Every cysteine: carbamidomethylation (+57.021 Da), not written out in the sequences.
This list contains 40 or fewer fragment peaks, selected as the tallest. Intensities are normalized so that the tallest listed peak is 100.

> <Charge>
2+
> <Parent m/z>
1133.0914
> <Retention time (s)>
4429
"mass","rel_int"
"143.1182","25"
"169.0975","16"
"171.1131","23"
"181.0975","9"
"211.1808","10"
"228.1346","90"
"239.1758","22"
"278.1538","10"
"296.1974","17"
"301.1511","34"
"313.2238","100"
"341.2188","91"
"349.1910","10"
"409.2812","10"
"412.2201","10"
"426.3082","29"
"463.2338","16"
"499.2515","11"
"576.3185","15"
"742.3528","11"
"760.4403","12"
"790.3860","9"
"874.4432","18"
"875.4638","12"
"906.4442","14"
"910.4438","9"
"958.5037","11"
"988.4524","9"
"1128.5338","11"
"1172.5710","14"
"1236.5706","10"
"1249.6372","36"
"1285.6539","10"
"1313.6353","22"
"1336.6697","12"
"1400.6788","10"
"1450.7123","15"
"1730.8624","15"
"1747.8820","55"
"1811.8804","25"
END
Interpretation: GIGLIPTVNSPGHM(+15.99)DAILNAMK
Confidence in the match: 0.98
Close rivals: nothing close
Modifications: oxidation on M14
Molecular formula: C98H165N27O30S2
Calculated monoisotopic mass: 2264.1657 Da
Precursor mass error: +1.1 ppm
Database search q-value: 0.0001
Precursor neutral mass: 2264.168 Da
Annotation: a2 = 143.1182, b2 = 171.1131, b3 = 228.1346, y2 = 278.1538, VNS internal = 301.1511, a4 = 313.2238, b4 = 341.2188, y3 = 349.1910, PTVN internal = 412.2201, y4 = 463.2338, PTVNS internal = 499.2515, y5 = 576.3185, y7 = 760.4403, y17-CH4SO++ = 874.4432, y8 = 875.4638, y17++ = 906.4442, y9-CH4SO = 958.5037, y12-CH4SO = 1249.6372, y12 = 1313.6353, y13-CH4SO = 1336.6697, y13 = 1400.6788, y14-CH4SO = 1450.7123, y17-CH4SO = 1747.8820, y17 = 1811.8804

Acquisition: The peptides result from digestion with trypsin. Instrument = Orbitrap Fusion Lumos; fragmentation = HCD.